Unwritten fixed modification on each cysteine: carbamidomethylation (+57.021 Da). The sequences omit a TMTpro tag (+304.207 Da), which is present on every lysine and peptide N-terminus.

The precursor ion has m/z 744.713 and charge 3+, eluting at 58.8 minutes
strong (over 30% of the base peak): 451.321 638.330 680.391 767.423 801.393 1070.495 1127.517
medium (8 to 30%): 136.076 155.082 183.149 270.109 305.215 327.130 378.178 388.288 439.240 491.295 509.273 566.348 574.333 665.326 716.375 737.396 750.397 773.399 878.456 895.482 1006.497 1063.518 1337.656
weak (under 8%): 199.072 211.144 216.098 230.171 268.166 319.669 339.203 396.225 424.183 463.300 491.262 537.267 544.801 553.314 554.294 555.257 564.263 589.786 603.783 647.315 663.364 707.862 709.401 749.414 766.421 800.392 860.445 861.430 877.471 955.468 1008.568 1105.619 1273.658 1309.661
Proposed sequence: WM[+15.9949]YPGDGPLQSNDK
Match confidence: 0.99
Other contenders: none found
Elemental formula: C87[13C]14H152N20[15N]4O30S | Theoretical neutral mass: 2231.1178 Da | Matched intensity: 87% | Bonds covered: 12 of 13 | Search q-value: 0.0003 | From protein: Rabphilin-3A (Rph3a, P47708) | Location: 9-22 | Organism: Mus musculus | Order not shown by the fragments: P4-G5
Assignments:
y1: 451.321
y2: 566.348
y3: 680.391
y4: 767.423
y5: 895.482
y6: 1008.568
y7: 1105.619
y7²⁺: 553.314
y11²⁺: 716.375
b1: 491.295
b2: 638.330
b3: 801.393
b5: 955.468
b6: 1070.495
b7: 1127.517
b9: 1337.656
y3-NH3: 663.364
y4-H2O: 749.414
y4-NH3: 750.397
y5-H2O: 877.471
y5-NH3: 878.456
y5-H2O²⁺: 439.240
y7-NH3²⁺: 544.801
y11-NH3²⁺: 707.862
b2-CH4SO: 574.333
b3-CH4SO: 737.396
b6-CH4SO: 1006.497
b7-CH4SO: 1063.518
b9-CH4SO: 1273.658
a1: 463.300
a3: 773.399
a9: 1309.661
PG internal: 155.082
PL-CO internal: 183.149
PL internal: 211.144
QS internal: 216.098
GPL internal: 268.166
PGD internal: 270.109
PGDG internal: 327.130
PLQ internal: 339.203
GPLQ internal: 396.225
PGDGP internal: 424.183
PGDGPL internal: 537.267
immonium Y: 136.076
intact tag: 305.215

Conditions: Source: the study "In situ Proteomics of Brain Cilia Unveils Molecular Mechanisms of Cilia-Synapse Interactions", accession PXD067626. Sample: Mus musculus. Conditions of this sample: extract: streptavidin-enriched biotinylated proteins; fraction: fraction 7. Digestion: trypsin. The technique used to fragment the peptides was HCD.